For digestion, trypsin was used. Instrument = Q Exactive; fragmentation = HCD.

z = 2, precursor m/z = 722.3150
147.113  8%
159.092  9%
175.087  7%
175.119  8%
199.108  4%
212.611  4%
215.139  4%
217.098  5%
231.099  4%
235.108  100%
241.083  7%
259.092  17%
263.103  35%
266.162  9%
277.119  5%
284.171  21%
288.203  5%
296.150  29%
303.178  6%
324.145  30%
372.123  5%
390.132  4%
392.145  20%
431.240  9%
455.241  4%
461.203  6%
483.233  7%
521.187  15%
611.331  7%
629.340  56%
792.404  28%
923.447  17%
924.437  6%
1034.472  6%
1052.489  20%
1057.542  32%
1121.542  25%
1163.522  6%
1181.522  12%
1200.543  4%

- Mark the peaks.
  235.108 a2
629.340 y5
263.103 b2
792.404 y6
284.171 y2
392.145 b3
1052.489 y8
259.092 int EE
923.447 y7
521.187 b4
1181.522 y9
431.240 y3
266.162 y2-H2O
147.113 y1
611.331 y5-H2O
483.233 int PTFH
241.083 int EE-H2O
1034.472 y8-H2O
1163.522 y9-H2O
372.123 int EEM-H2O
277.119 int FE
199.108 int PT
390.132 int EEM
231.099 int EE-CO

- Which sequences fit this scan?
  DFEEMYPTFHK (confidence 99%)